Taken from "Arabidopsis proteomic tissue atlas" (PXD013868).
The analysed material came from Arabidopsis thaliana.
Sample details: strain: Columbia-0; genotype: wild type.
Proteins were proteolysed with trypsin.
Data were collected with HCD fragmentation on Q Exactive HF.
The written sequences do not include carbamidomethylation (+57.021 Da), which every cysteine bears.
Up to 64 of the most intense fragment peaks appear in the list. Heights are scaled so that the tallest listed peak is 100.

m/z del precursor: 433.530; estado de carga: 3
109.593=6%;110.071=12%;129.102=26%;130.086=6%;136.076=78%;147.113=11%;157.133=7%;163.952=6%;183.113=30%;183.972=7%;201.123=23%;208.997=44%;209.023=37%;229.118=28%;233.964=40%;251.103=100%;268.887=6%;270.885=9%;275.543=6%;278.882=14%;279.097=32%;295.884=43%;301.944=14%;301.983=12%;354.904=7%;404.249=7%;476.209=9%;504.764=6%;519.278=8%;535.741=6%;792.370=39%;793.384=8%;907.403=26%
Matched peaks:
| m/z | ion |
|---|---|
| 147.113 | y(1) |
| 404.249 | y(3) |
| 519.278 | y(4) |
| 792.370 | y(7) |
| 907.403 | y(8) |
| 535.741 | y(9)^2 |
| 229.118 | b(2) |
| 129.102 | y(1)-H2O |
| 130.086 | y(1)-NH3 |
| 201.123 | a(2) |
| 136.076 | Y immonium |
Peptide: LDYDGSEDEKK - confident, 99%
Mods: none
Molecular formula: C54H83N13O24
Cleavages seen: 6 of 10